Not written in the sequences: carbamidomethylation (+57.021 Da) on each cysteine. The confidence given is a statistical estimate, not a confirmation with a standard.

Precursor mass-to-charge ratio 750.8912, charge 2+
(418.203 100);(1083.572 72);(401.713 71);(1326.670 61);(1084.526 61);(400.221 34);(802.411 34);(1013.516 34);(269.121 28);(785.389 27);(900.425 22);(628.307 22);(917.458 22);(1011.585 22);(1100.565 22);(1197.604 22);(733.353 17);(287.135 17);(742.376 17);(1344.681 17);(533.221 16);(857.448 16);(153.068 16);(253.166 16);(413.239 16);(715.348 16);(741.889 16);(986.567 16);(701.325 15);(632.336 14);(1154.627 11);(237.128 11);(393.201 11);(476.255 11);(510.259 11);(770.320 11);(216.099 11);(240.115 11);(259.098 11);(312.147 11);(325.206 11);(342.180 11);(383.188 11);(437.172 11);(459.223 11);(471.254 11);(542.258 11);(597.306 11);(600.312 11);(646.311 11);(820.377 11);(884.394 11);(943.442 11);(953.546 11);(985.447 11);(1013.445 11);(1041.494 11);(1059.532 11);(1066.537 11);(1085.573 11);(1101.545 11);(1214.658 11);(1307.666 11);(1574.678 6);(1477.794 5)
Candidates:
1. ASQLAIDIRDNER (confidence 99%)
Modified residues: none; Formula: C61H105N21O23; Precursor mass error: -0.9 ppm; Observed mass: 1499.768 Da
Fragment matches: 418.203 is y3; 533.221 is y4; 802.411 is y6; 401.713 is y6 2+; 917.458 is y7; 459.223 is y7 2+; 1101.545 is y9; 1214.658 is y10; 287.135 is b3; 400.221 is b4; 471.254 is b5; 1083.572 is b10; 1197.604 is b11; 1326.670 is b12; 785.389 is y6-NH3; 393.201 is y6-NH3 2+; 900.425 is y7-NH3; 1013.516 is y8-NH3; 1084.526 is y9-NH3; 269.121 is b3-H2O; 383.188 is b4-NH3; 1066.537 is b10-NH3; 741.889 is parent-H2O 2+; 742.376 is parent-NH3 2+; 216.099 is internal SQ; 413.239 is internal LAID

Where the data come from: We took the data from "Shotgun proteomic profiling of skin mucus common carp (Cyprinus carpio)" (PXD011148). Origin (species): Cyprinus carpio. Conditions of this sample: material: skin mucus; treatment: non-exposed control; group: non-exposed control. Protease for the digest: trypsin. The peptides were measured on TripleTOF 5600.